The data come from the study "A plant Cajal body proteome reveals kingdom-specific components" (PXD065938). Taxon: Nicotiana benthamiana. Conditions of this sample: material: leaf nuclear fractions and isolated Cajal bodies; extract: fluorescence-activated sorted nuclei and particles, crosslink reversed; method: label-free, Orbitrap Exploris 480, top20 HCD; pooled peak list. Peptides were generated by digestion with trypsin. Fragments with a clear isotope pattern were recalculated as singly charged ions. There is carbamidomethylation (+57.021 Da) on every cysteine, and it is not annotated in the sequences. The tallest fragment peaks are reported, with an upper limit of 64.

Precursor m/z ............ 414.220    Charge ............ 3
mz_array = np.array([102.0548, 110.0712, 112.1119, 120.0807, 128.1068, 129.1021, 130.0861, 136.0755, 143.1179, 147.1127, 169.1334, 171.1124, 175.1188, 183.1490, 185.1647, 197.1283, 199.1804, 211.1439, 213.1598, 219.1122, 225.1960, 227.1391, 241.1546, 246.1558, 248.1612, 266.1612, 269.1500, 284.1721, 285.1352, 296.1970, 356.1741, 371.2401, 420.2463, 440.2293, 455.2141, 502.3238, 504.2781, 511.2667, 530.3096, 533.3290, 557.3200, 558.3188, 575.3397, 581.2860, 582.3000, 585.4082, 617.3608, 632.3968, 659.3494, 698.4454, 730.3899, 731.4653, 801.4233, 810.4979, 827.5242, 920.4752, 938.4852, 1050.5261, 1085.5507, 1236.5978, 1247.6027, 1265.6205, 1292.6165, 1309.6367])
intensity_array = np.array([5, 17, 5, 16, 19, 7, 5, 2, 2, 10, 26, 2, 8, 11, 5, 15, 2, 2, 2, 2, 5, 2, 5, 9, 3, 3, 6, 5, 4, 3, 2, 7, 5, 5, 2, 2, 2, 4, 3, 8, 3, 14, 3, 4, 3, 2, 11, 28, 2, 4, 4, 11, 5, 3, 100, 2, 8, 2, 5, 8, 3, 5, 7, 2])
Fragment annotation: 147.1127 = y1 +K, 284.1721 = y2 +H, 530.3096 = y4 +FV, 659.3494 = y5 +E, 730.3899 = y6 +A, 801.4233 = y7 +A, 938.4852 = y8 +H, 1085.5507 = y9 +F, 440.2293 = b3 +[+42.0106]-LFH, 511.2667 = b4 +A, 582.3000 = b5 +A, 356.1741 = b6++ +E, 129.1021 = y1-H2O, 130.0861 = y1-NH3, 266.1612 = y2-H2O, 920.4752 = y8-H2O, 128.1068 = a1, 102.0548 = imm. E, 110.0712 = imm. H, 120.0807 = imm. F
Call: [+42.0106]-LFHAAEFVHK
Certainty: moderate
Competing matches: none